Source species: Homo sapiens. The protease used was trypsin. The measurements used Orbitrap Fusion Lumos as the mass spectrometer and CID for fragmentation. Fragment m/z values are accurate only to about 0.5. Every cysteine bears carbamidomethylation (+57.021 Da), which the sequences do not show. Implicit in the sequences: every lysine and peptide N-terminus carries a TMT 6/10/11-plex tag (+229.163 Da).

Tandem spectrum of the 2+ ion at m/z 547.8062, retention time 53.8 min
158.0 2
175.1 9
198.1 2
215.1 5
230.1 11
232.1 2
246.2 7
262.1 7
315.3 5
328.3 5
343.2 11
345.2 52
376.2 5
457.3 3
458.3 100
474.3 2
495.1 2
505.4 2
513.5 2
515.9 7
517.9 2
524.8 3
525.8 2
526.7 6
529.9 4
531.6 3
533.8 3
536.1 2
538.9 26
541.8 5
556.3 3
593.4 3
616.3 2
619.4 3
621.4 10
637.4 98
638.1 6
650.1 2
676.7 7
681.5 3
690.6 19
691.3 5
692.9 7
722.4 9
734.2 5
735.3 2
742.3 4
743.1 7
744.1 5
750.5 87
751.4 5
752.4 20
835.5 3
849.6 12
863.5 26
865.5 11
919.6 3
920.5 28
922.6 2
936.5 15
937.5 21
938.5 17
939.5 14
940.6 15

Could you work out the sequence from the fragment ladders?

For the precursor at m/z 547.8062 in charge state 2+, the neutral mass is 1093.598 Da.

From the C-terminus, the y series, with water plus one proton (19.018) as its origin:
y1 175.1: +156.1 = R
y2 232.1: +57.0 = G
y3 345.2: +113.1 = L/I
y4 474.3: +129.1 = E
y5 637.4: +163.1 = Y
y6 752.4: +115.0 = D
From the final y ion to the whole peptide (MH+): 342.2 = L/I with the terminal +229.16

b fragments, read from the N-terminus, starting with one proton (1.007):
b1 343.2: +342.2 = L/I with the terminal +229.16
b2 458.3: +115.1 = D
b3 621.4: +163.1 = Y
b4 750.5: +129.1 = E
b5 863.5: +113.0 = L/I
b6 920.5: +57.0 = G
Interval from the last b ion to the full peptide (MH+ less H2O): 156.1 = R

The peptide matched here is LDYELGR; its mass is calculated as 1093.597 Da. These steps cannot tell L from I.

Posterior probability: 0.99
Annotation: 158.0 y1-NH3; 175.1 y1; 215.1 y2-NH3; 232.1 y2; 315.3 a1; 328.3 y3-NH3; 343.2 b1; 345.2 y3; 457.3 y4-NH3; 458.3 b2; 474.3 y4; 538.9 parent-H2O²⁺; 593.4 a3; 619.4 y5-H2O; 621.4 b3; 637.4 y5; 722.4 a4; 750.5 b4; 751.4 b4 M+1; 752.4 y6; 835.5 a5; 863.5 b5; 920.5 b6